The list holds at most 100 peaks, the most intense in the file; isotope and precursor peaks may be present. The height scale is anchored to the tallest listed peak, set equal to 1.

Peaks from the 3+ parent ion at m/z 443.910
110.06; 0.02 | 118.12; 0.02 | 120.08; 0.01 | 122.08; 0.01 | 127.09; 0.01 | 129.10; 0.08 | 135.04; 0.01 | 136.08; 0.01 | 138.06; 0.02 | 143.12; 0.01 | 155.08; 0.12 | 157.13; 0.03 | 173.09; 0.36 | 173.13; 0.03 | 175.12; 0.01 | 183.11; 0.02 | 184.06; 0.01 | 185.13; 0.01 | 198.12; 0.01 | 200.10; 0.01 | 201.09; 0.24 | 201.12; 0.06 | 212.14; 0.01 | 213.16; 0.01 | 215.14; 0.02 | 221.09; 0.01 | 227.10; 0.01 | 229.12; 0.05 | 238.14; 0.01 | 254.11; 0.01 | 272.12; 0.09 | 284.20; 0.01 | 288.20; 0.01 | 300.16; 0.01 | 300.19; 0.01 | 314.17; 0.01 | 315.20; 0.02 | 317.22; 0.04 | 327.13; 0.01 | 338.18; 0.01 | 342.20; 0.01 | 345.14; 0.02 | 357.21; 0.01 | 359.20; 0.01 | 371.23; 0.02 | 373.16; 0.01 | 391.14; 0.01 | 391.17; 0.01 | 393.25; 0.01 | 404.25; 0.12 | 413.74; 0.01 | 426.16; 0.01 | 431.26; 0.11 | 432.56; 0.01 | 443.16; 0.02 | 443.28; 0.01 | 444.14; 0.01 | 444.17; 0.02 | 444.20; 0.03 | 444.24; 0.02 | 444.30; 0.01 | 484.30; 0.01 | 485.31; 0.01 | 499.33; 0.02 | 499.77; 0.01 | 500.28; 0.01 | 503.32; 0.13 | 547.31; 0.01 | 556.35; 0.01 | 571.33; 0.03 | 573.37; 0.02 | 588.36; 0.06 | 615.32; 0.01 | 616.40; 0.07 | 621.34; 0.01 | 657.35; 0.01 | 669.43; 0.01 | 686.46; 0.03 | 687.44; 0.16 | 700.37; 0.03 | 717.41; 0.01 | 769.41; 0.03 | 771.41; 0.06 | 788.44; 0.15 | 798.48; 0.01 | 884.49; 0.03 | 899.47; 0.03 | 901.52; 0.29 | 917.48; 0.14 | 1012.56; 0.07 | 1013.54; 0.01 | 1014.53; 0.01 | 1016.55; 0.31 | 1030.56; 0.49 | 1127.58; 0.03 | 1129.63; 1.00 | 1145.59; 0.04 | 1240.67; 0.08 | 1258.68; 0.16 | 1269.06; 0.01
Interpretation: AEVELAESGRRL (secure)
Modified residues: none
Molecular formula: C55H96N18O20
Theoretical neutral mass: 1328.7048 Da
Matched intensity: 60%
Backbone bonds with an ion: 8 of 11
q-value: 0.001
Precursor neutral mass: 1328.708 Da
Stretches of unproven order: S8-R10, R11-L12
Ions assigned: 288.20 y2; 588.36 y5; 717.41 y6; 359.20 y6 2+; 788.44 y7; 901.52 y8; 1030.56 y9; 1129.63 y10; 1258.68 y11; 201.09 b2; 300.16 b3; 484.30 y4-NH3; 571.33 y5-NH3; 700.37 y6-NH3; 771.41 y7-NH3; 884.49 y8-NH3; 1012.56 y9-H2O; 1013.54 y9-NH3; 1240.67 y11-H2O; 173.09 a2; 157.13 int(LA-CO); 185.13 int(LA); 201.12 int(EV-CO); 229.12 int(EV); 314.17 int(ELA); 342.20 int(VEL)
Probably co-isolated: AEALVSKGL (2+), giving 272.12 b3; 317.22 y3; 404.25 y4; 503.32 y5; 616.40 y6; 687.44 y7

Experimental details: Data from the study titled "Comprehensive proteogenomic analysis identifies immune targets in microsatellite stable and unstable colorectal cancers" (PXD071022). The specimen is from Homo sapiens. Recorded for this sample: material: primary tumor tissue (sigmoid colon); clinical group: colon adenocarcinoma; extract: HLA class I peptides (W6/32 immunoprecipitation). Digestion: none; peptides measured without protease treatment. The data come from Orbitrap Ascend.